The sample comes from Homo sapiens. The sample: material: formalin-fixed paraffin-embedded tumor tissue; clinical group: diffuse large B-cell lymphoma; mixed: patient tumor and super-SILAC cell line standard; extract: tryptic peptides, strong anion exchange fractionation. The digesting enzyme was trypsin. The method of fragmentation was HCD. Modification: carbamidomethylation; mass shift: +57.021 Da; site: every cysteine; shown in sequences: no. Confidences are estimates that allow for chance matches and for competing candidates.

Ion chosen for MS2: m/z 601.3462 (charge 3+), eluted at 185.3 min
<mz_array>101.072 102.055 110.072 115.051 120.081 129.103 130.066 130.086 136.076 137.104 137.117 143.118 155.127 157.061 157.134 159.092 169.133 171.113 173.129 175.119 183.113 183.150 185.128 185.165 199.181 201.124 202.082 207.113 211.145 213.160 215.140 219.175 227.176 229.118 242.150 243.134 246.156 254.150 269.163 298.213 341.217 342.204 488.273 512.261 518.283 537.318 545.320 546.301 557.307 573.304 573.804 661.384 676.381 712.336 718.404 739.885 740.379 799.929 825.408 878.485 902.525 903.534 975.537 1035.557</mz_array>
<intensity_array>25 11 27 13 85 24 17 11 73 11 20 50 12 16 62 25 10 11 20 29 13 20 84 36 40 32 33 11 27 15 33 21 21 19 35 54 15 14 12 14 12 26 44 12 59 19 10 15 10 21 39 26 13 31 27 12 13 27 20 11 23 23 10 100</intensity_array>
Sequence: ALIEVLQPLIAEHQ(deam)AR - almost certain
Modified residues: deamidation on Q14 | Chemical formula: C81H136N22O24 | Monoisotopic mass: 1801.0098 Da | Intensity explained: 33% | From protein: Tryptophan--tRNA ligase, cytoplasmic (WARS1, P23381) | Location: 433-448 | Precursor neutral mass: 1801.017 Da | Order not fixed by the main ion series: A1-L2, E4-Q7, P8-I10, A11-E12, H13-Q14
Interpreted peaks: 101.072: imm. Q, 102.055: imm. E, 110.072: imm. H, 157.134: a2, 175.119: y1, 185.128: b2, 246.156: y2, 298.213: b3, 341.217: int(VLQ), 342.204: int(IEV), 512.261: y4, 518.283: y9^2, 573.304: y10-H2O^2, 573.804: y10-NH3^2, 712.336: y6, 1035.557: y9